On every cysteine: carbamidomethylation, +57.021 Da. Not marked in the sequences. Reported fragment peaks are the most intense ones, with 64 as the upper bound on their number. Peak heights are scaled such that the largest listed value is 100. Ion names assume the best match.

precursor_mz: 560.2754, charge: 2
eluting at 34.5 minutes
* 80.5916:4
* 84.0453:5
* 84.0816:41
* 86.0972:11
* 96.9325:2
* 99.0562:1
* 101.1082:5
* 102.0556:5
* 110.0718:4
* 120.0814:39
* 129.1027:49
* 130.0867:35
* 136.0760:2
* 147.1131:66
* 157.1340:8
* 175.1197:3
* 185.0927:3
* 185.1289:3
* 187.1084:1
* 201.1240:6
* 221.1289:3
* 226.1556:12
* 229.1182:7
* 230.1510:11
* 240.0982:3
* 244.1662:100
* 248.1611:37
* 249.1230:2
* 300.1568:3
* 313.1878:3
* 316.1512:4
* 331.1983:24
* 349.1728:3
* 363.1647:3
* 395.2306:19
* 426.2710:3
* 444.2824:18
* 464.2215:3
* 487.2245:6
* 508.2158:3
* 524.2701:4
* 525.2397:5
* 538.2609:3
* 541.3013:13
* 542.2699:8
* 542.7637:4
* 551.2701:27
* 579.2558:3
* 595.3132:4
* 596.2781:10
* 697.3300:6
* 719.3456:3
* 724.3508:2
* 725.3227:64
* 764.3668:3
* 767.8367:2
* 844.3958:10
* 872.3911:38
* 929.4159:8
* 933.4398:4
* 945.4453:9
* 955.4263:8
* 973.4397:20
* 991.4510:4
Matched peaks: 147.1131 -> y1 +K; 248.1611 -> y2 +T; 395.2306 -> y3 +F; 524.2701 -> y4 +E; 595.3132 -> y5 +A; 724.3508 -> y6 +E; 240.0982 -> b2 +[Gln->pyro-Glu]-QQ; 525.2397 -> b4 +RE; 596.2781 -> b5 +A; 725.3227 -> b6 +E; 363.1647 -> b6 2+; 872.3911 -> b7 +F; 973.4397 -> b8 +T; 487.2245 -> b8 2+; 129.1027 -> y1-H2O; 130.0867 -> y1-NH3; 230.1510 -> y2-H2O; 508.2158 -> b4-NH3; 579.2558 -> b5-NH3; 955.4263 -> b8-H2O; 84.0453 -> a1; 697.3300 -> a6; 844.3958 -> a7; 945.4453 -> a8; 551.2701 -> p-H2O 2+; 221.1289 -> internal FT-CO; 249.1230 -> internal FT; 84.0816 -> immonium K-NH3; 101.1082 -> immonium K; 102.0556 -> immonium E; 120.0814 -> immonium F
Putative peptide: [Gln->pyro-Glu]-QQREAEFTK
Reliability: firm
Competing matches: none close
Molecular formula: C48H74N14O17
Precursor error: +0.5 ppm
Matched intensity: 66%
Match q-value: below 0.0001
Source protein: Signal peptidase complex subunit 2 (Spcs2, Q9CYN2)
Residues: 183-191
Order taken from the database: Q1-Q2

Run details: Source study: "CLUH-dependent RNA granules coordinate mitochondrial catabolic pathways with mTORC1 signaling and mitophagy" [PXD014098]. Sample species: Mus musculus. Recorded for this sample: material: primary hepatocytes; genotype: liver-specific Cluh knockout. The protease used was trypsin. Which instrument and fragmentation? Q Exactive and HCD.